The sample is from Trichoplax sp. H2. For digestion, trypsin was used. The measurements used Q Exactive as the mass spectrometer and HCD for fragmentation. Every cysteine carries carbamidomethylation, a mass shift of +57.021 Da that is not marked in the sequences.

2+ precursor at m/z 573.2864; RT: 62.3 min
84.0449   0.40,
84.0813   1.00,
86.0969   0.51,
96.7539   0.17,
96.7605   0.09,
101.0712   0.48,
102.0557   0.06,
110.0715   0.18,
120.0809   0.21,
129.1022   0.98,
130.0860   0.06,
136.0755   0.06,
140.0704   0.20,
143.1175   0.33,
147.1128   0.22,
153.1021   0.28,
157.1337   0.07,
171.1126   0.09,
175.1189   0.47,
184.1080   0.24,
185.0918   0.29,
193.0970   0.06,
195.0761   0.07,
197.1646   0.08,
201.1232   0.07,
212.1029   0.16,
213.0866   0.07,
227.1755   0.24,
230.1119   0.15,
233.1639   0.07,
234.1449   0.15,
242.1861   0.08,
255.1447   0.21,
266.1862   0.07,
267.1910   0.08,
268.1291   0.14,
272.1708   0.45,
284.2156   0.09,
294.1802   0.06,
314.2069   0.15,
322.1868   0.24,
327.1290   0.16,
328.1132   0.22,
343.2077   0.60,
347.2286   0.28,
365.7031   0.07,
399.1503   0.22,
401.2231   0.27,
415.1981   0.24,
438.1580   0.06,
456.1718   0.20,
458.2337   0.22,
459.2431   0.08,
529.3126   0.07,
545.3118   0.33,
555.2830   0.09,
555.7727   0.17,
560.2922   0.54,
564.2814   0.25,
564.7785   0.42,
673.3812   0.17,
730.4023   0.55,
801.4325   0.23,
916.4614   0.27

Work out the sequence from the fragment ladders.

Precursor (2+) at m/z 573.2864: neutral mass 1144.558 Da.

y series, read from the C-terminus, beginning at water plus a proton (19.018):
y1 175.1189: +156.1011 = R
y2 322.1868: +147.0679 = F
y3 459.2431: +137.0563 = H
y4 560.2922: +101.0491 = T
y5 673.3812: +113.0890 = L/I
y6 730.4023: +57.0211 = G
y7 801.4325: +71.0302 = A
y8 916.4614: +115.0289 = D
MH+ minus the last y ion: 229.10 = a gap (could be Q + T, in either order)

So far the sequence reads [gap 229.10]DAGLTHFR, with masses in place of the unread parts. Read L as L or I.

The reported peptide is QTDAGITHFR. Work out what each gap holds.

229.10 Da is QT, whose residues add up to 229.106.
Calculated mass 1144.563 Da; observed 1144.558 Da.

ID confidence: 99%
Fragment annotation: 84.04: imm(Q-17), 86.10: imm(L/I), 101.07: a1, 110.07: imm(H), 120.08: imm(F), 143.12: internal-GI-28, 171.11: internal-GI, 175.12: y1, 212.10: b2-18, 213.09: b2-17, 230.11: b2, 322.19: y2, 327.13: b3-18, 328.11: b3-17, 365.70: y6^2, 399.15: b4-17, 401.22: y7^2, 456.17: b5-17, 459.24: y3, 560.29: y4, 564.28: precursor-18^2, 564.78: precursor-17^2, 673.38: y5, 730.40: y6, 801.43: y7, 916.46: y8